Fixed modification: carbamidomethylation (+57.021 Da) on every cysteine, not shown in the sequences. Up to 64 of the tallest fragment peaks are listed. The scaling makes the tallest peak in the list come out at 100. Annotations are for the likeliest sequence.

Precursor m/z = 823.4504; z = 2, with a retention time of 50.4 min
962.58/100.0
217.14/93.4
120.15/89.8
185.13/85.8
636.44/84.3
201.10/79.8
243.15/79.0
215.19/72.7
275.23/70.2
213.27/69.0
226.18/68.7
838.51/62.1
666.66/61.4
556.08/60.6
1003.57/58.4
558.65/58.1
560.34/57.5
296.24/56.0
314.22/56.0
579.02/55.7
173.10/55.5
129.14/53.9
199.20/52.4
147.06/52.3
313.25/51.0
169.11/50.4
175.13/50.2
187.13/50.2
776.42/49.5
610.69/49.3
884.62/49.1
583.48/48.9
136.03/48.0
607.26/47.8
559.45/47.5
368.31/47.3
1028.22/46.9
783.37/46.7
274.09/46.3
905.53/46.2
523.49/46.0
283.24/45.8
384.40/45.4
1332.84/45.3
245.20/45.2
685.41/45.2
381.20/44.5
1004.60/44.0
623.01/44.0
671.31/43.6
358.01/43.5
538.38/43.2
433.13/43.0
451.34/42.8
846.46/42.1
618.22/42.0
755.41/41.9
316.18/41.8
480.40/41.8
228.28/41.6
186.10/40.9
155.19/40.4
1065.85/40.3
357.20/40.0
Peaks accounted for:
147.06: y1
275.23: y2
1332.84: y10
201.10: b2
314.22: b3
671.31: b6
173.10: a2
Leading candidate: ISLLEDWWNTIKK
ID confidence: strong, 90%
Also possible: none found
Modified residues: none; Intensity explained: 12%; Cleavages seen: 5 of 12; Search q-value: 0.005; Protein match: Acetolactate synthase large subunit (ilvI, P57321); Residues the ladder does not order: I1-S2, L4-D6, W7-I11

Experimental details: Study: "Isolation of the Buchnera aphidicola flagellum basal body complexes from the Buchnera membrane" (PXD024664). Taxon: Buchnera aphidicola str. APS (Acyrthosiphon pisum). Buchnera cells isolated from pea aphids, lysed (lysozyme, EDTA, Triton, DNase), pH 10, 5000g spins, 30,000g pellet in TET buffer; SDS-PAGE bands excised; C18 nanoLC-MS/MS on Orbitrap Fusion, HCD; SEQUEST/Proteome Discoverer. Conditions of this sample: strain: APS (symbiont of Acyrthosiphon pisum); material: Buchnera cells isolated from pea aphids; host: Acyrthosiphon pisum line LSR1, 4th instar. Peptides were produced with trypsin as the protease. Analysis was carried out on Orbitrap Fusion. Fragment m/z values are accurate only to about 0.5.